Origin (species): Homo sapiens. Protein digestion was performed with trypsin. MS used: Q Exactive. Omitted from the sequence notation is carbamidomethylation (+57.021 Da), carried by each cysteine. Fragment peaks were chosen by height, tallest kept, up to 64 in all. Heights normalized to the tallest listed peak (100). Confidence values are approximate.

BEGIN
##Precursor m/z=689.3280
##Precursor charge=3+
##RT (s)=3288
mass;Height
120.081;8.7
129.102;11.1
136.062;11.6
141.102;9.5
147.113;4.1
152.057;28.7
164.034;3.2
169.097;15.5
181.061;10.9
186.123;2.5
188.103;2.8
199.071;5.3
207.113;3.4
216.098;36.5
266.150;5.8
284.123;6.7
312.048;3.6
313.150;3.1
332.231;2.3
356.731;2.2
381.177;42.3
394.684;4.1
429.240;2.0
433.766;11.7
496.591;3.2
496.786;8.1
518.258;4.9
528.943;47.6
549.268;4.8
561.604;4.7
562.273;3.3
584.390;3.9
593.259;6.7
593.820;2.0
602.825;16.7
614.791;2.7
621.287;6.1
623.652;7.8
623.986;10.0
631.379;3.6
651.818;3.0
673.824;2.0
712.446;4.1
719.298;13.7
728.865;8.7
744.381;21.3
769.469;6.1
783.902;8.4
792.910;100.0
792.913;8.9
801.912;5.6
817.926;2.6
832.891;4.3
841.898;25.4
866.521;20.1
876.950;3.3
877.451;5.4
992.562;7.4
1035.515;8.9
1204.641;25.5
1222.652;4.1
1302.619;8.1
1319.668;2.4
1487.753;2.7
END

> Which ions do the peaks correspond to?
y1 = 147.113, y5 = 584.390, y7 = 712.446, y7²⁺ = 356.731, y8 = 769.469, y9 = 866.521, y9²⁺ = 433.766, y13 = 1302.619, y13²⁺ = 651.818, y17²⁺ = 841.898, b2 = 216.098, b3 = 313.150, y1-H2O = 129.102, y11-H3PO4 = 992.562, y11-H3PO4²⁺ = 496.786, y13-H3PO4 = 1204.641, y13-H3PO4²⁺ = 602.825, y14-H3PO4 = 1319.668, y16-H3PO4 = 1487.753, y16-H3PO4²⁺ = 744.381, y17-H3PO4²⁺ = 792.910, y17-H2O²⁺ = 832.891, y19-H3PO4²⁺ = 876.950, b2-NH3 = 199.071, a2 = 188.103, int. PA-CO = 141.102, int. PA = 169.097, int. PAP = 266.150, int. PAD = 284.123, int. PPAD = 381.177, int. PAPPAD = 549.268, int. PPADPD = 593.259, y19-H3PO4²⁺ isotope = 877.451

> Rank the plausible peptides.
SQPAPPADPDGS(ph)PGGAARPIK - 0.99